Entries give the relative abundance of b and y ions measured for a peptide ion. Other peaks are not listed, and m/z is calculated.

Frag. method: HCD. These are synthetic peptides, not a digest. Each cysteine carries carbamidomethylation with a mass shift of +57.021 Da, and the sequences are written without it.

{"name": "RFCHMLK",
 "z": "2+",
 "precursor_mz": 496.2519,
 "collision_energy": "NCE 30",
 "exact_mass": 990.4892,
 "Mz": [147.113, 260.197, 301.137, 304.177, 366.657, 391.237, 423.199, 528.296, 601.266, 688.327, 732.307, 835.395, 845.391],
 "relInt": [49, 41, 62, 1, 92, 11, 22, 2, 100, 3, 65, 2, 47],
 "annotation": ["y_1", "y_2", "b_4++", "b_2", "b_5++", "y_3", "b_6++", "y_4", "b_4", "y_5", "b_5", "y_6", "b_6"]}

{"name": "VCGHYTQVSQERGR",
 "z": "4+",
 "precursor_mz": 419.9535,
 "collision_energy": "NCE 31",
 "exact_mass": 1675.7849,
 "Mz": [130.085, 175.119, 194.624, 227.597, 232.140, 259.146, 260.106, 309.129, 323.175, 359.652, 366.691, 388.242, 416.225, 454.229, 473.236, 480.254, 526.579, 530.778, 612.310, 617.250, 680.839, 709.350, 732.375, 831.443, 846.356],
 "relInt": [1, 2, 5, 1, 3, 1, 2, 1, 1, 1, 14, 4, 17, 41, 17, 22, 78, 63, 100, 1, 16, 7, 3, 1, 1],
 "annotation": ["y_3+++", "y_1", "y_3++", "b_4++", "y_2", "y_4++", "b_2", "b_5++", "y_5++", "b_6++", "y_6++", "y_3", "y_7++", "y_11+++", "y_12+++", "y_8++", "y_13+++", "y_9++", "y_10++", "b_5", "y_11++", "y_12++", "y_6", "y_7", "b_7"]}

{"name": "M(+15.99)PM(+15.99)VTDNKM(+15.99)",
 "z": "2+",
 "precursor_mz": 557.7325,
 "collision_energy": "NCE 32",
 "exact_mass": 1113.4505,
 "Mz": [166.053, 245.095, 294.148, 408.191, 484.215, 491.199, 624.266, 723.334],
 "relInt": [100, 32, 34, 54, 60, 39, 68, 53],
 "annotation": ["y_1", "b_2", "y_2", "y_3", "y_8++", "b_4", "y_5", "y_6"]}